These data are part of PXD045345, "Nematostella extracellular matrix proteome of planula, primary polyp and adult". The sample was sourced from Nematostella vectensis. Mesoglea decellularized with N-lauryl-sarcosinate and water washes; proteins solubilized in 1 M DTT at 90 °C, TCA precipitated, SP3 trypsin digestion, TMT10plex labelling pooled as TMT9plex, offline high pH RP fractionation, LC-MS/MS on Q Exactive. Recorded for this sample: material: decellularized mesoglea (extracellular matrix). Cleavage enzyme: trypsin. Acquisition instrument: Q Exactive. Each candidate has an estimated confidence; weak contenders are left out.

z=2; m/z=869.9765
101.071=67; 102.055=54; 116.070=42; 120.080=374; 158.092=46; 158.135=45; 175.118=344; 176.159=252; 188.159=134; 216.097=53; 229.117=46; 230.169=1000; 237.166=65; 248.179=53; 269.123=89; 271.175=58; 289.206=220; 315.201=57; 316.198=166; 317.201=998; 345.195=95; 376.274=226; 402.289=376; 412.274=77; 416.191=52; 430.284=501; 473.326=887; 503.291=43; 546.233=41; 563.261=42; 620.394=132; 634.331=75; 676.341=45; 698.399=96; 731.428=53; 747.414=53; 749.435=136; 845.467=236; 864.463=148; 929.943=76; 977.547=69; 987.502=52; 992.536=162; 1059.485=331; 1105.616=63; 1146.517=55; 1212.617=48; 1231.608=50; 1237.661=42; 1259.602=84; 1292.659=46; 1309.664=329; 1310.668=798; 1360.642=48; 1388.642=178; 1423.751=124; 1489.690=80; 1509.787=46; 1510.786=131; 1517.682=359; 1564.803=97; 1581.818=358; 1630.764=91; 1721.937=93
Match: [TMT6plex]-SLPGNFFIMSQLR
How sure: near certain
Lower-ranked matches: none found
Modified residues: a TMT 6/10/11-plex tag on the N-terminus
Formula: C77[13C]4H128N19[15N]O20S
Monoisotopic mass: 1737.9439 Da
Error: -3.1 ppm
Matched intensity: 48%
Backbone bonds with an ion: 9 of 12
Source protein: Disease resistance R13L4/SHOC-2-like LRR domain-containing protein (NEMVEDRAFT_v1g173264, A7SQP8)
Protein positions: 125-137
Fragment matches: 230.17 = intact tag, 317.20 = b1, 430.28 = b2, 402.29 = a2, 120.08 = imm F, 175.12 = y1, 1309.66 = y11, 845.47 = b6, 289.21 = a1, 992.54 = b7, 698.40 = b5, 269.12 = int(PGN), 412.27 = b2-H2O, 634.33 = y5, 101.07 = imm Q, 1105.62 = b8, 271.18 = y2-NH3, 747.41 = y6, 416.19 = int(PGNF), 1212.62 = y10, 158.09 = y1-NH3, 676.34 = int(PGNFFI), 503.29 = y4, 563.26 = int(PGNFF)